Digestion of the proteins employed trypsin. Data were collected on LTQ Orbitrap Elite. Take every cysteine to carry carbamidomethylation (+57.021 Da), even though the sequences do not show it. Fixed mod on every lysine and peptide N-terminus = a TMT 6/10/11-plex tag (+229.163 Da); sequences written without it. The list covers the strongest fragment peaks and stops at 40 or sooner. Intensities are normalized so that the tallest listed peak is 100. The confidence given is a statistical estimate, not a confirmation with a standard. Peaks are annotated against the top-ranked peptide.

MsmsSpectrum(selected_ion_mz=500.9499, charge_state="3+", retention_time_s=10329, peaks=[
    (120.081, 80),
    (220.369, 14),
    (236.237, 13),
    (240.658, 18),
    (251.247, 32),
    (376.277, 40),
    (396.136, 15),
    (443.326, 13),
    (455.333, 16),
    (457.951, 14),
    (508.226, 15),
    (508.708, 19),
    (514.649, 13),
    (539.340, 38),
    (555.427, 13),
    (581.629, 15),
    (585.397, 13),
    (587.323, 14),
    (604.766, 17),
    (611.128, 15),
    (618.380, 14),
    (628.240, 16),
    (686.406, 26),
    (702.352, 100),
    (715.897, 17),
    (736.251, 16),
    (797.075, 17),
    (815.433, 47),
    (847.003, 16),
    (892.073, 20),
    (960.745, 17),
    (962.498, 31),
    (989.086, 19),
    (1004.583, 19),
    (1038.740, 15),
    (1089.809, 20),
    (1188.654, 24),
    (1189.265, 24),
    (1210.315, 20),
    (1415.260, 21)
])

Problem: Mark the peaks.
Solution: 120.08 (Imm-F), 376.28 (y1), 539.34 (y2), 587.32 (b3), 686.41 (y3), 702.35 (b4), 815.43 (b5), 962.50 (b6)

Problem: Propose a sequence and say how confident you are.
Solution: DIEDLFYK
Confidence: good, 95%

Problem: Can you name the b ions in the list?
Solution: b3, b4, b5 and b6.

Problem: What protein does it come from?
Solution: Splicing factor, arginine/serine-rich 1/9 (MGAL_10B015778, A0A8B6C5Q8), residues 61 to 68 (not unique: other genes encoding it, 1).

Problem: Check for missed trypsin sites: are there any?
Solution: There are none.

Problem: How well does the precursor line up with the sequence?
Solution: theoretical_mz=500.9499; error=+0.1 ppm.